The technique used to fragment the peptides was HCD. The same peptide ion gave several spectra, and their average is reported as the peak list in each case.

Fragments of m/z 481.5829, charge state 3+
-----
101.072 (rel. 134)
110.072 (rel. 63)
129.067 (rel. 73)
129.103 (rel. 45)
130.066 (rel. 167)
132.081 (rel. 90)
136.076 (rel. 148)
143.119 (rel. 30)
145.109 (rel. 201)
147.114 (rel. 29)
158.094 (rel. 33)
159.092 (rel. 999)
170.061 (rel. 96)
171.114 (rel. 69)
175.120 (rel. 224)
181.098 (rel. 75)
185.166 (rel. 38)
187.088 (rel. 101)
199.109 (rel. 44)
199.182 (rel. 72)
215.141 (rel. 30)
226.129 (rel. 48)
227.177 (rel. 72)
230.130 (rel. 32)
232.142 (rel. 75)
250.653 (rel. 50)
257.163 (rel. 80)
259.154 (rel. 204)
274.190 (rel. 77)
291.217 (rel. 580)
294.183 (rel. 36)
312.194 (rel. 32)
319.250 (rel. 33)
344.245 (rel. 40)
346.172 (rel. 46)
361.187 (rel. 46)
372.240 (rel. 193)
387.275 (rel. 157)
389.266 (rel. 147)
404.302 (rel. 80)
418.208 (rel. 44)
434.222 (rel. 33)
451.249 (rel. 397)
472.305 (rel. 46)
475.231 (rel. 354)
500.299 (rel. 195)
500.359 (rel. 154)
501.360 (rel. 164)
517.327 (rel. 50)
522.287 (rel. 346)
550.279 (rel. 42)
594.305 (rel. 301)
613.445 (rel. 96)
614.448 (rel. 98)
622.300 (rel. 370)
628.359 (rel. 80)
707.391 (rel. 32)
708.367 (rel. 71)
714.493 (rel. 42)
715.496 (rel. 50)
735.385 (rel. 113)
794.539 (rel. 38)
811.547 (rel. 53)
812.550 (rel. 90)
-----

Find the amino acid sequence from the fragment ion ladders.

Neutral mass 1441.727 Da (precursor m/z 481.5829, 3+).

y series read C-terminus first; origin at water plus a proton (19.018):
y1 291.217: +272.199 = K(+144.10)
y? 451.249: +160.032 = a gap (could be C + G, in either order)
y? 522.287: +71.038 = A
y? 708.367: +186.080 = W
Subtracting the last y ion from MH+: 734.37 = a gap that this step does not resolve

b ladder (N-terminus first), start = proton (1.007):
b1 232.142: +231.135 = S with the terminal +144.10
b2 361.187: +129.045 = E
b3 418.208: +57.021 = G
b4 475.231: +57.023 = G
b5 622.300: +147.069 = F
b6 735.385: +113.085 = L/I

The steps fix [+144.1021]-SEGGFLWA[gap 160.032]K[+144.1021], where a mass stands for residues that they leave open. Leu and Ile weigh the same, so both are written L.

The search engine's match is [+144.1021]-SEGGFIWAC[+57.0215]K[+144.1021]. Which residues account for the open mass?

C[+57.0215] accounts for the 160.032 gap (calc. 160.031).
Whole peptide: calculated 1441.727 Da, measured 1441.727.

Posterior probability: 99%
Fragment matches:
145.109 → whole tag
159.092 → imm. W
226.129 → y2++
232.142 → b1
274.190 → y1-NH3
291.217 → y1
346.172 → y4-NH3++
361.187 → b2
418.208 → b3
434.222 → y2-NH3
451.249 → y2
475.231 → b4
522.287 → y3
594.305 → a5
622.300 → b5
707.391 → a6
708.367 → y4
735.385 → b6